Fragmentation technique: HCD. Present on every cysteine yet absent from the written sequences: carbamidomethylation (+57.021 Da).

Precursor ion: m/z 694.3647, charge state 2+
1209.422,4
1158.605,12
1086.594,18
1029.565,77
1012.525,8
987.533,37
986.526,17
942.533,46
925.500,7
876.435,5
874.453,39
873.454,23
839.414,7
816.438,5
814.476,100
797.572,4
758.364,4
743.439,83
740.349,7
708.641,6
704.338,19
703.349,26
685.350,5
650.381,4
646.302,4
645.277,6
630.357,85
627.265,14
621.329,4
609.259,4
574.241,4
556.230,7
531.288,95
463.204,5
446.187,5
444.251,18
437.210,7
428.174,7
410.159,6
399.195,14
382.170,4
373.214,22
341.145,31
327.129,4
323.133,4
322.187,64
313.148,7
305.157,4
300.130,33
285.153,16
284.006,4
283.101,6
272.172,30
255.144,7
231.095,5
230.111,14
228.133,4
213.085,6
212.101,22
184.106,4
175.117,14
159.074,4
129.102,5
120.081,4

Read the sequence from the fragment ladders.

The precursor sits at m/z 694.3647 with charge 2+, so the neutral mass is 1386.715 Da.

From the C-terminus, the y series, with water plus one proton (19.018) as its origin:
y1 175.117: +156.099 = R
y2 272.172: +97.055 = P
y3 373.214: +101.042 = T
y4 444.251: +71.037 = A
y5 531.288: +87.037 = S
y6 630.357: +99.069 = V
y7 743.439: +113.082 = L/I
y8 814.476: +71.037 = A
y9 942.533: +128.057 = Q
y10 1029.565: +87.032 = S
y11 1158.605: +129.040 = E
Mass difference, last y ion to MH+: 229.12 = a gap consistent with Q + T

Stepping through the b ions from the N-terminus, beginning from a proton (1.007):
b 230.111: +229.104 = a gap consistent with Q + T
b 446.187: +216.076 = a gap consistent with D + T, or E + S
b 574.241: +128.054 = Q
b 645.277: +71.036 = A
b 758.364: +113.087 = L/I

That gives (229.104 Da)ESQALVSATPR; these steps do not settle the rest. Each L may be isoleucine.

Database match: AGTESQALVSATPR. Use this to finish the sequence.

AGT weighs 229.106, for the gap of 229.104.
Total: 1386.710 Da calculated, 1386.715 Da from the precursor.

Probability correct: 99%
Peak annotations: 814.476 (y8) | 531.288 (y5) | 630.357 (y6) | 743.439 (y7) | 1029.565 (y10) | 942.533 (y9) | 341.145 (b4-H2O) | 272.172 (y2) | 212.101 (b3-H2O) | 373.214 (y3) | 444.251 (y4) | 175.117 (y1) | 627.265 (b7-H2O) | 230.111 (b3) | 1158.605 (y11) | 1012.525 (y10-NH3) | 255.144 (y2-NH3) | 839.414 (b9-H2O) | 740.349 (b8-H2O) | 556.230 (b6-H2O) | 428.174 (b5-H2O) | 925.500 (y9-NH3) | 213.085 (TE-H2O internal) | 645.277 (b7) | 231.095 (TE internal) | 685.350 (prec-H2O++) | 446.187 (b5) | 574.241 (b6) | 621.329 (y12-H2O++) | 758.364 (b8) | 159.074 (GT internal)